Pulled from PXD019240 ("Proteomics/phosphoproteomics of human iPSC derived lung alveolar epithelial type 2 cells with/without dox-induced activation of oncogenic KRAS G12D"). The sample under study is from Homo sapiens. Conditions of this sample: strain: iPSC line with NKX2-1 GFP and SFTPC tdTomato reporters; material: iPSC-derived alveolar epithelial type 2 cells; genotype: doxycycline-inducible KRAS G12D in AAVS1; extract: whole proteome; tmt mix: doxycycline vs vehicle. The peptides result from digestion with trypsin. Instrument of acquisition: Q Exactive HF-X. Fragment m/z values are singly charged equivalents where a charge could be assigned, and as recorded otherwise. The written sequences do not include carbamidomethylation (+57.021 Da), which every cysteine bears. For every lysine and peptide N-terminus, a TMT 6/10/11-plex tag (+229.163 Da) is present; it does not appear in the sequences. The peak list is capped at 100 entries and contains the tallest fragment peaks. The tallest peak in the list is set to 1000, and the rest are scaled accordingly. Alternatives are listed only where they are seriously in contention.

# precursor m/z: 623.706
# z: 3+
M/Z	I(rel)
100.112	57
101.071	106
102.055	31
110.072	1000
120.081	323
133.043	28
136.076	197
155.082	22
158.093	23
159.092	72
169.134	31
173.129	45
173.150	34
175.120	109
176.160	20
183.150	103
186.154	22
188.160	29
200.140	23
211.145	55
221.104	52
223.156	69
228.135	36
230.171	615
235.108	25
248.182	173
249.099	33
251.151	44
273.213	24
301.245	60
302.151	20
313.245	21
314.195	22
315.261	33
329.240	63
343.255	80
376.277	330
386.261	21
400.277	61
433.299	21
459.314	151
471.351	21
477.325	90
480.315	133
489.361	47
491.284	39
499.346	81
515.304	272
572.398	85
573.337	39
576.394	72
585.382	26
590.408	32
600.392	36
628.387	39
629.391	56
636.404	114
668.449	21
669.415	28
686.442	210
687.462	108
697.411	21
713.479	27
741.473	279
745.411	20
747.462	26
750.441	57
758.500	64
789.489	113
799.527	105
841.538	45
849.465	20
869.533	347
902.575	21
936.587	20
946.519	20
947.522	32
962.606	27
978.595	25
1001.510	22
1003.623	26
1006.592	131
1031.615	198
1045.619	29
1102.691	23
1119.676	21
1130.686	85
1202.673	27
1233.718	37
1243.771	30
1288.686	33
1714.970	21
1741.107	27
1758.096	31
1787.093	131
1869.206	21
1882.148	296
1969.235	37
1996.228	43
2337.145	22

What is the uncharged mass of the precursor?
The expression (m/z − 1.00728) × 3 evaluates to 1868.096 Da.

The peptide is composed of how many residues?
The peptide is 12 residues long.

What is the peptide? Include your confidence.
VADLLQHINLM(+15.99)K
Conf.: 0.90
Alternatives: VADLLQHINM(+15.99)LK, 0.10
These differ by one swap of neighbours.

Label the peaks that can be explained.
y1+ +K 376.277, y3+ +LM(+15.99) 636.404, y4+ +N 750.441, b1+ +V 329.240, b2+ +A 400.277, b3+ +D 515.304, b4+ +L 628.387, b5+ +L 741.473, b6+ +Q 869.533, b7+ +H 1006.592, b8+ +I 1119.676, b9+ +N 1233.718, y2-CH4SO+ 459.314, y3-CH4SO+ 572.398, y4-CH4SO+ 686.442, y5-CH4SO+ 799.527, y6-CH4SO+ 936.587, a1+ 301.245, a4+ 600.392, a5+ 713.479, a6+ 841.538, a7+ 978.595, imm. Q 101.071, imm. H 110.072, whole tag 230.171

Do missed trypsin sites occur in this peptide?
Count: 0.

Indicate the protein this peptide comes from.
Receptor-type tyrosine-protein phosphatase kappa (PTPRK, Q15262), residues 869 to 880.